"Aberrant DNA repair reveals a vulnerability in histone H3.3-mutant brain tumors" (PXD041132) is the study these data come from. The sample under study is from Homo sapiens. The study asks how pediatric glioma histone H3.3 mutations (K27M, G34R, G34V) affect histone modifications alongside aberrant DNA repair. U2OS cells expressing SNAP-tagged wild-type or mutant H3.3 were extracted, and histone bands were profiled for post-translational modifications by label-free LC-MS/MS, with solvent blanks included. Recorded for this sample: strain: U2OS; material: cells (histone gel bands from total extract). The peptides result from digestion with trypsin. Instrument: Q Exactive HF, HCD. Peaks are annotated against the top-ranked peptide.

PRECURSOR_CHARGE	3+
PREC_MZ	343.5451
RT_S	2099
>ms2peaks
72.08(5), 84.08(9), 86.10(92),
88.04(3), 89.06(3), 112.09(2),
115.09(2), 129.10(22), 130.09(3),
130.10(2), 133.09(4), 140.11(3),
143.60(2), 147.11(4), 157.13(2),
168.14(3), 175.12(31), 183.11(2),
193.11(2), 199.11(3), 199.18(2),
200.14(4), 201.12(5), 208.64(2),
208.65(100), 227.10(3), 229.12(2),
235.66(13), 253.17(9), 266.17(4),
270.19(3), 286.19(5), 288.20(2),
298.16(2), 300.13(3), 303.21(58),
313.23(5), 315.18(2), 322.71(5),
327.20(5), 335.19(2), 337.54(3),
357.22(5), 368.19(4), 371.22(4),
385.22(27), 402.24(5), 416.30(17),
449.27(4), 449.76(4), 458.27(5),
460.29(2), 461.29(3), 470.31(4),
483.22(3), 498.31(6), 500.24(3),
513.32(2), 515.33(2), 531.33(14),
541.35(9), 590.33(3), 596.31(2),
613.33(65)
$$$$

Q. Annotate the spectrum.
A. {"84.08": "imm. K-NH3", "86.10": "imm. L/I", "88.04": "imm. D", "112.09": "imm. R-NH3", "143.60": "y(2)-NH3++", "175.12": "y(1)", "193.11": "b(3)++", "200.14": "y(3)-NH3++", "201.12": "internal DI-CO", "208.65": "y(3)++", "229.12": "internal DI", "253.17": "b(2)-NH3", "266.17": "y(4)++", "270.19": "b(2)", "286.19": "y(2)-NH3", "303.21": "y(2)", "322.71": "y(5)++", "337.54": "prec-H2O+++", "357.22": "a(3)", "368.19": "b(3)-NH3", "385.22": "b(3)", "416.30": "y(3)", "449.27": "y(7)-H2O++", "449.76": "y(7)-NH3++", "458.27": "y(7)++", "470.31": "a(4)", "498.31": "b(4)", "500.24": "internal RDID", "531.33": "y(4)", "596.31": "b(5)-NH3", "613.33": "b(5)"}

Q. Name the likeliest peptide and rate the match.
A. IRDIDLKR
Est. probability: 99%